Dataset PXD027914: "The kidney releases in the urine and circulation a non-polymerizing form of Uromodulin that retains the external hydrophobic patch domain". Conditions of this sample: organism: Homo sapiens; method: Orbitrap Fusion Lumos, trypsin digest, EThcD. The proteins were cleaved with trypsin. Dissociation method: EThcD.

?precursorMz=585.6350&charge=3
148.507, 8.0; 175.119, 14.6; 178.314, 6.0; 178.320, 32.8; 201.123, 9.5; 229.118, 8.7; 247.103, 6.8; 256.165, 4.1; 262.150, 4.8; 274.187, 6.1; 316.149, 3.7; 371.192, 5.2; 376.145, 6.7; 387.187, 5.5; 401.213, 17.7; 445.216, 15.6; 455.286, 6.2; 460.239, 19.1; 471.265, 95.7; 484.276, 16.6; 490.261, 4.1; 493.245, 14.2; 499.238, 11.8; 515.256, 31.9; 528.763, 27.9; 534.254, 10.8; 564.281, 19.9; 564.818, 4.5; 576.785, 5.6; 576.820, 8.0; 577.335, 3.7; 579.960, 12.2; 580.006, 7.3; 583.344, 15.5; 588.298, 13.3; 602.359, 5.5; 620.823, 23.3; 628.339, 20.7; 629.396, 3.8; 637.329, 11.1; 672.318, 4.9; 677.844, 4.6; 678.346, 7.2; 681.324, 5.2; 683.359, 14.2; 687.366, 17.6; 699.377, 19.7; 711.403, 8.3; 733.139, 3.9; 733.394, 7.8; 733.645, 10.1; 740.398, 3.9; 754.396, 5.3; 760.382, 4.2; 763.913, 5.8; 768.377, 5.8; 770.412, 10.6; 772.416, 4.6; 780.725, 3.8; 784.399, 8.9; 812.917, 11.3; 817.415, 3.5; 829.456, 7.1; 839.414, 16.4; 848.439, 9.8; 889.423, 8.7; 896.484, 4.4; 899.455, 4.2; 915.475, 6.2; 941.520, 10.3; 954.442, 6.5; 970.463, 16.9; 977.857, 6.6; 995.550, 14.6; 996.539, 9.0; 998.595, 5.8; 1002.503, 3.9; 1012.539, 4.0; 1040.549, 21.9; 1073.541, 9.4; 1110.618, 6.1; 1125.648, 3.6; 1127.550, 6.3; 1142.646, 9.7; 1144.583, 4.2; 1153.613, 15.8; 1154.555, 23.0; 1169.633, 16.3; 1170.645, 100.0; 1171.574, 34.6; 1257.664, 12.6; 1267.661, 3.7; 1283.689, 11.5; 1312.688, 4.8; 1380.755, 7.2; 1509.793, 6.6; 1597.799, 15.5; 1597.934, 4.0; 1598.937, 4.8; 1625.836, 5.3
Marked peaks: y4 515.26 | y5 628.34 | y6 699.38 | y3 401.21 | c15 1597.80 | y1 175.12 | z6 683.36 | c12 1257.66 | parent-17^3 579.96 | z4 499.24 | y12 1283.69 | z15^2 812.92 | y7 770.41 | c10 1073.54 | c8 889.42 | z13 1380.76 | c2 247.10 | c3 376.15 | z14 1509.79 | b11 1127.55 | z15+1 1625.84 | z7 754.40 | b6 672.32 | c7 760.38 | c11 1144.58 | int. IAA 256.17 | y9 1012.54 | c9 1002.50 | z12 1267.66
Possible peptides:
1. NDELTVAEIAALNPER (0.99)
Elemental formula: C74H123N21O28
Calculated mass: 1753.8846 Da
Precursor error: -0.8 ppm
Intensity explained: 25%
Backbone bonds with an ion: 13 of 15
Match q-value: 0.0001
Probably mixed in: SLDAFFDLSR, charge 2, m/z 585.79; its peaks: b2 201.12 | y2 262.15 | b3 316.15 | b4 387.19 | y4 490.26 | b5 534.25 | y5 637.33 | b6 681.32 | y6 784.40 | y8 970.46